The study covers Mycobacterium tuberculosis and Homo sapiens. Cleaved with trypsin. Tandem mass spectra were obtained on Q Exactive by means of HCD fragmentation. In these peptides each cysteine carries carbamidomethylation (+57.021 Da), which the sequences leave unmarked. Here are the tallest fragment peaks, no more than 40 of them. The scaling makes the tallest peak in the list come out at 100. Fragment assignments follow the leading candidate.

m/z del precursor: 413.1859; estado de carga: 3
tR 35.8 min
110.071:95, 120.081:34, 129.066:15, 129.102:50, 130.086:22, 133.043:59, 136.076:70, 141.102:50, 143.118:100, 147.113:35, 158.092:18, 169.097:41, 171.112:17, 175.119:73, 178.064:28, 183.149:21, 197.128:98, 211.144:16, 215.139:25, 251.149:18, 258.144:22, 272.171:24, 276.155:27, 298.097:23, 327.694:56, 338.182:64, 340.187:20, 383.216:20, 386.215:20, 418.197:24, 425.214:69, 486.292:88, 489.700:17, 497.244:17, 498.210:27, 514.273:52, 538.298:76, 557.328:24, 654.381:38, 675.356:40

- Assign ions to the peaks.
  m/z 110.071: Imm-H
m/z 133.043: Imm-C(cam)
m/z 136.076: Imm-Y
m/z 158.092: y1-NH3
m/z 175.119: y1
m/z 215.139: a2
m/z 338.182: y2
m/z 418.197: y6++
m/z 425.214: y3
m/z 489.700: y7-NH3++
m/z 498.210: y7++
m/z 538.298: y4
m/z 675.356: y5

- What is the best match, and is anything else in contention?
  ELCCHLSYR (0.99)

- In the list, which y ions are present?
  y1, y2, y3, y4, y5, y6 and y7.